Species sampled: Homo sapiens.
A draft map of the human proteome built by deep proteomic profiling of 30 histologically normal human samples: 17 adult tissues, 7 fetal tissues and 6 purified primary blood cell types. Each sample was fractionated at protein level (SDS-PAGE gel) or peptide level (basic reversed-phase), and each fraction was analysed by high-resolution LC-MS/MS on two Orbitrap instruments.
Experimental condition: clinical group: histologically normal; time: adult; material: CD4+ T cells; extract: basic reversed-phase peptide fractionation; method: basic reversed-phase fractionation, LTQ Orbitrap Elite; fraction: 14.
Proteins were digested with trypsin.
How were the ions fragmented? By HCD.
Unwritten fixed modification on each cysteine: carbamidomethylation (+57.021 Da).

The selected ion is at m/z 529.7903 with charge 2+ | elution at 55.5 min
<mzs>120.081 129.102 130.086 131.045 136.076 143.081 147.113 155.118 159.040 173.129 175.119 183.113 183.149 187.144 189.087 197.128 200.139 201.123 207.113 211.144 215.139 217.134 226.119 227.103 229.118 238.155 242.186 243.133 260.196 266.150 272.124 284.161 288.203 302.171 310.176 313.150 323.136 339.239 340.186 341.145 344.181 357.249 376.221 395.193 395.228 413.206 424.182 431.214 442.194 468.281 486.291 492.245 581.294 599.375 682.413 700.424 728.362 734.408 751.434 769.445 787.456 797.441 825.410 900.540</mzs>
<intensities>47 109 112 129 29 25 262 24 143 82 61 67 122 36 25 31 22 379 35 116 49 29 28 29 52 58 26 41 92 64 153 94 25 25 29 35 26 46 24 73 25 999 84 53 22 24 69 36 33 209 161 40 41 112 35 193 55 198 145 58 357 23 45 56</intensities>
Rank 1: [+43.0058]-DISTLEPLK (confidence 50%) or [+43.0058]-DLSTIEPLK (confidence 50%)
Precursor neutral mass: 1057.566 Da
Interpreted peaks (best match): 357.249 [y3], 201.123 [internal-IS], 787.456 [y7], 147.113 [y1], 468.281 [y4-H2O], 700.424 [y6], 486.291 [y4], 272.124 [b2], 159.040 [b1], 131.045 [a1], 183.149 [internal-PL-CO], 211.144 [internal-PL], 130.086 [y1-NH3], 599.375 [y5], 129.102 [y1-H2O], 284.161 [internal-IST-H2O], 260.196 [y2], 173.129 [internal-IS-CO], 341.145 [b3-H2O], 183.113 [internal-IS-H2O], 769.445 [y7-H2O], 900.540 [y8], 215.139 [internal-TL], 339.239 [y3-H2O], 243.133 [internal-LE], 431.214 [internal-STLE], 187.144 [internal-TL-CO], 682.413 [y6-H2O], 442.194 [b4-H2O], 197.128 [internal-TL-H2O], 227.103 [internal-EP], 242.186 [y2-H2O], 302.171 [internal-IST], 344.181 [internal-TLE], 189.087 [internal-ST], 340.186 [internal-LEP]